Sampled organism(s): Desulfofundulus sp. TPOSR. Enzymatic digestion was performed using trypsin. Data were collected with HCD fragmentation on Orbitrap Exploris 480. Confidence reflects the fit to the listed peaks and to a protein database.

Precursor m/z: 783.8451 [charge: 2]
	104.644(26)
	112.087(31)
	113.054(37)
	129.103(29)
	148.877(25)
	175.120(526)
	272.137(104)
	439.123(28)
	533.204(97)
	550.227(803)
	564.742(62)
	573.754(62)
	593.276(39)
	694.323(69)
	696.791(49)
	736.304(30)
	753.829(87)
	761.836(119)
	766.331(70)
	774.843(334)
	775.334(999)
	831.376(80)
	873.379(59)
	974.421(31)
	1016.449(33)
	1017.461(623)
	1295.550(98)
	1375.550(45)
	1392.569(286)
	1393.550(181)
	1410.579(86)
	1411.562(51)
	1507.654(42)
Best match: RDYDWHTTAMDR
Chance of being right: 99%
Competing matches: none found
Chemical formula: C66H95N21O22S
Bonds covered: 8 of 11
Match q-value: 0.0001
Order taken from the database: Y3-D4, T8-A9, M10-D11
What each peak is:
112.09  imm. R-NH3
175.12  y1
272.14  b2
533.20  b4-NH3
550.23  b4
564.74  b9-H2O++
573.75  b9++
593.28  y5
694.32  y6
696.79  b11++
736.30  b5
774.84  precursor-H2O++
775.33  precursor-NH3++
831.38  y7
873.38  b6
974.42  b7
1017.46  y8
1295.55  y10
1375.55  b11-NH3
1392.57  b11
1393.55  y11-NH3
1410.58  y11